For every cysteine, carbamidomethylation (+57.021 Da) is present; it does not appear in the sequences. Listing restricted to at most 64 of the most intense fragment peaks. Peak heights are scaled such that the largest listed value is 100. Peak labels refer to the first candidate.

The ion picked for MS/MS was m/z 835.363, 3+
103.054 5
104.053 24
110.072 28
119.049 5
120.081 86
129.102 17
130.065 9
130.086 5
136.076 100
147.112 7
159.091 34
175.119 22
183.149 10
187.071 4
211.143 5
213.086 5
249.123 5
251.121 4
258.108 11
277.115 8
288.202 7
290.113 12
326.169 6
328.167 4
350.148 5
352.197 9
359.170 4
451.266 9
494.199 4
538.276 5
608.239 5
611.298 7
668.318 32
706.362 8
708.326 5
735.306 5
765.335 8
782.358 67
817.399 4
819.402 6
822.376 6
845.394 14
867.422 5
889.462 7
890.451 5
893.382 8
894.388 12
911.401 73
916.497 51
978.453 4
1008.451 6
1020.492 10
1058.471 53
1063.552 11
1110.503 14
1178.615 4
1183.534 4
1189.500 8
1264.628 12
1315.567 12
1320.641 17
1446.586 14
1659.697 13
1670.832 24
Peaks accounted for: 104.05: imm(M), 110.07: imm(H), 120.08: imm(F), 136.08: imm(Y), 159.09: imm(W), 175.12: y1, 213.09: internal PD, 249.12: internal FE-CO, 277.12: internal FE, 288.20: y2, 290.11: b3-H2O, 350.15: internal YW, 352.20: internal TLH, 451.27: y3, 494.20: b4, 538.28: internal WTLH, 611.30: y4, 668.32: y5, 708.33: b6, 765.34: y6-NH3, 782.36: y6, 817.40: a7, 845.39: b7, 893.38: y7-H2O, 894.39: y7-NH3, 911.40: y7, 1058.47: y8, 1189.50: y9, 1315.57: b12, 1446.59: b13, 1659.70: y14
What it could be:
1. GSYWTLHPDSGNMFENGCYLR [0.99]
Modifications: only the fixed ones
Calculated mass: 2503.0685 Da
Explained intensity: 70%
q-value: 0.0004
From protein: Hepatocyte nuclear factor 3-alpha (FOXA1, P55317)
Position in protein: 241-261
Species: Homo sapiens
Order not fixed by the main ion series: G1-W4, T5-L6, P8-N12

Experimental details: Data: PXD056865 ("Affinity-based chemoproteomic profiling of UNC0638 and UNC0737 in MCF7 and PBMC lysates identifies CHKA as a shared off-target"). Sampled organism(s): Homo sapiens. Affinity-based chemoproteomics was used to find protein targets of the G9a/GLP inhibitor UNC0638 and its inactive control UNC0737. A biotinylated UNC0638 analogue on streptavidin beads enriched binders from MCF7 or PBMC lysates pre-incubated with DMSO, UNC0638 or UNC0737 as competitors. Experimental condition: strain: MCF7; material: whole cell lysate; extract: affinity pull-down on immobilised UNC0965 (biotinylated UNC0638). The peptides come from proteins digested with trypsin. Mass spectrometer used: Q Exactive. Processing: isotope clusters collapsed and converted to charge 1; other peaks left as measured.